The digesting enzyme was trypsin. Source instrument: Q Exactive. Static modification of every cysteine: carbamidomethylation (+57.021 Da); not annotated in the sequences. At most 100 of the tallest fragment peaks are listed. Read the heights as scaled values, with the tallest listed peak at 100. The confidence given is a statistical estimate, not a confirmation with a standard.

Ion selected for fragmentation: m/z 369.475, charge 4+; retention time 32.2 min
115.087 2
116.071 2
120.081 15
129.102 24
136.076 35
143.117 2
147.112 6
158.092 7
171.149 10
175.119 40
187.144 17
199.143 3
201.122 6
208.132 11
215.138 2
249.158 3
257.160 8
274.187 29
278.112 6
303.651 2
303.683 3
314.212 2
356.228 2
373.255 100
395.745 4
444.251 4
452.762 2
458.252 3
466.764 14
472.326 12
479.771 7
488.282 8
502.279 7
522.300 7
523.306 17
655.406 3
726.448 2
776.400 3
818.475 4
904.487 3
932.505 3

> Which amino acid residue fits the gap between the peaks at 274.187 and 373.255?
Measured gap 99.068 versus residue mass 99.068: a match to valine (V).

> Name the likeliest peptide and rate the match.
{"VKKGEIYNAVVVR": "99%"}

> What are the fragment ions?
y1+ 175.119
y2+ 274.187
y3+ 373.255
y4+ 472.326
b6+ 655.406
b7+ 818.475
b8++ 466.764
b9++ 502.279
y1-NH3+ 158.092
y2-NH3+ 257.160
y3-NH3+ 356.228
b8-NH3++ 458.252
int. VV-CO 171.149
int. VV 199.143
int. YN 278.112
Imm-Y 136.076

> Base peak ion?
For m/z 373.255, the assignment is y3+: the last 3 residues (VVR), charge 1+.